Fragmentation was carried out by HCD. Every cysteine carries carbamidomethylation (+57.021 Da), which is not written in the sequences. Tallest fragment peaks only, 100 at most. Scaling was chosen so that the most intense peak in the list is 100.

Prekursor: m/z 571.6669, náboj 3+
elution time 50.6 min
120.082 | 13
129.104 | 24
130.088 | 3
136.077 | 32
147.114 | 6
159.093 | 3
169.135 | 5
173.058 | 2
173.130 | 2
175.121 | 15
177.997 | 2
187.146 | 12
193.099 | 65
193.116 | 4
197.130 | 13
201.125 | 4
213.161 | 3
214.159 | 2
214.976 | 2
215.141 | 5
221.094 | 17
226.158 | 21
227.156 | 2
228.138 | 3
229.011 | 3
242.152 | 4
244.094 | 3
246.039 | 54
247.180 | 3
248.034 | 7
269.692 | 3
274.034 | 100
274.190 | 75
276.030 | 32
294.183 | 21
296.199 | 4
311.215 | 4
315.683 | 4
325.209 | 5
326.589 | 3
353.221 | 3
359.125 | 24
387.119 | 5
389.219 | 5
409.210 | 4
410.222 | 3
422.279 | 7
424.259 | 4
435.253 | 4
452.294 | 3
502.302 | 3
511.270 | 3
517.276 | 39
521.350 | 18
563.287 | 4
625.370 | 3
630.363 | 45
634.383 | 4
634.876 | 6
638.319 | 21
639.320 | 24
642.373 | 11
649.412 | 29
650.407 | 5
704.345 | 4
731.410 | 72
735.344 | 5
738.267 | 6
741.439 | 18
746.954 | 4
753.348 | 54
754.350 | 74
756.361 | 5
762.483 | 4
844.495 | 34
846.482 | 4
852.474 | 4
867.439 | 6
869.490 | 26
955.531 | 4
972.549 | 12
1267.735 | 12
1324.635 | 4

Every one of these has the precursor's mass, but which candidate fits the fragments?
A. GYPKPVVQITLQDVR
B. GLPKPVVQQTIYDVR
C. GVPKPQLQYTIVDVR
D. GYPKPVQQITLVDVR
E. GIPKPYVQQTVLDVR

The answer is A. Counting the matched b and y ions gives 17 for A, 3 for B, 3 for C, 8 for D and 4 for E.

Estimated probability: 99%
Ions assigned: 274.190 (y2), 731.410 (y6), 193.099 (a2), 630.363 (y5), 517.276 (y4), 844.495 (y7), 136.077 (immonium Y), 649.412 (internal PKPVVQ), 869.490 (b8), 226.158 (internal PK), 521.350 (internal PKPVV), 741.439 (b7), 221.094 (b2), 175.121 (y1), 197.130 (internal PV), 972.549 (y8), 1267.735 (y11), 187.146 (internal IT-CO), 642.373 (b6), 422.279 (internal PKPV), 389.219 (y3), 215.141 (internal IT), 169.135 (internal PV-CO), 296.199 (internal PVV), 746.954 (y13++), 955.531 (y8-NH3), 242.152 (internal QI), 315.683 (y5++), 852.474 (b8-NH3), 424.259 (internal PVVQ), 435.253 (b8++), 634.383 (y11++), 625.370 (y11-H2O++), 244.094 (internal QD), 228.138 (internal VQ), 214.159 (internal QI-CO)